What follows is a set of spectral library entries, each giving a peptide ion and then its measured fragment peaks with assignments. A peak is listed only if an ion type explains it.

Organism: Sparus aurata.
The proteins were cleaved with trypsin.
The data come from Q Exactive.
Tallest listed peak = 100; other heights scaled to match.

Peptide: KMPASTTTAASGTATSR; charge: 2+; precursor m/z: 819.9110
(141.102; 49) int(PA-CO)
(169.097; 42) int(PA)
(260.143; 28) b2
(679.338; 85) y7
(681.341; 35) y15-H2O 2+
(690.342; 100) y15 2+
(750.378; 93) y8
(922.460; 75) y10
(1023.510; 62) y11
(1124.554; 88) y12
(1211.593; 65) y13
(1282.620; 40) y14
(1379.684; 95) y15
Confidence in the match: 99%